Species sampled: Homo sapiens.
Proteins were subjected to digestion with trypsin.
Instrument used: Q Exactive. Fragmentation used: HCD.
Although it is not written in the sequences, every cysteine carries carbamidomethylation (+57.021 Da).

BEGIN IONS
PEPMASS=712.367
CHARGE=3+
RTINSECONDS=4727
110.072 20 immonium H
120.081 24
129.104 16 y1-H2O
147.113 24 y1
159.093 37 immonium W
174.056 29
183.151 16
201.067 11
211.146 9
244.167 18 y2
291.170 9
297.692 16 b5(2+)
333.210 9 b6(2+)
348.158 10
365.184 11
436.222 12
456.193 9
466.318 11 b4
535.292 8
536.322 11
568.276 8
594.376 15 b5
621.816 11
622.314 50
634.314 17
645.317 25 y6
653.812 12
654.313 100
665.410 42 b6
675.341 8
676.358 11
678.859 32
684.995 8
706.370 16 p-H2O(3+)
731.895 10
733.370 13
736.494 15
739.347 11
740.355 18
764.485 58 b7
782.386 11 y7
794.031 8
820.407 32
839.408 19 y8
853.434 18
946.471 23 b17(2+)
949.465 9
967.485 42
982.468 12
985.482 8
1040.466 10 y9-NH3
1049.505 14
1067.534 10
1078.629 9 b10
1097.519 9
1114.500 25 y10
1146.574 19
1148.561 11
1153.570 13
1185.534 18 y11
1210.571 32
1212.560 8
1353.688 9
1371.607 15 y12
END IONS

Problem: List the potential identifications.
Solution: RIPVQAVWAGW(diox)GHASENPK
P(correct): 90%

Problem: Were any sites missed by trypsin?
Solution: 1; cleavage was missed after R1.